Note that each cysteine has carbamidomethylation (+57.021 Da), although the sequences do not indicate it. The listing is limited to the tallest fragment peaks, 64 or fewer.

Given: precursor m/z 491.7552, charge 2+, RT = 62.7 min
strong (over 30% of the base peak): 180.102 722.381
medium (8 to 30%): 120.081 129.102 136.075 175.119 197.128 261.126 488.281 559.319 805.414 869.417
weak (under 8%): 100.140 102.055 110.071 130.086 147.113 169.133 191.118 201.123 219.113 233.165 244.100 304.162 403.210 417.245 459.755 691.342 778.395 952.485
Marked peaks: 175.119 = y1 +R; 304.162 = y2 +E; 417.245 = y3 +L; 488.281 = y4 +A; 559.319 = y5 +A; 722.381 = y6 +Y; 869.417 = y7 +M[Oxidation]; 261.126 = b2 +IM[Oxidation]; 805.414 = y7-CH4SO; 197.128 = b2-CH4SO; 459.755 = parent-CH4SO(2+); 102.055 = immonium E; 136.075 = immonium Y
First choice: IM[Oxidation]YAALER [0.99]
PTMs: oxidation on M2
Theoretical neutral mass: 981.4954 Da
Precursor mass error: +0.5 ppm
Matched intensity: 61%
Backbone bonds with an ion: 7 of 7
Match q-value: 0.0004
Precursor neutral mass: 981.496 Da
Residues whose order the peaks leave open: none

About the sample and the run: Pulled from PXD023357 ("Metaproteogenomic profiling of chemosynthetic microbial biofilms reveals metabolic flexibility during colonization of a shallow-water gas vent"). Recorded for this sample: organism: microbial mat metagenome (Epsilon- and Gammaproteobacteria); material: filamentous microbial biofilm; setting: shallow-water marine gas vent, about 3 m depth; extract: total protein, Laemmli buffer and urea, in-gel trypsin digest; method: label-free nanoLC-MS/MS, C18, Q Exactive HF, data-dependent acquisition. Digest: trypsin.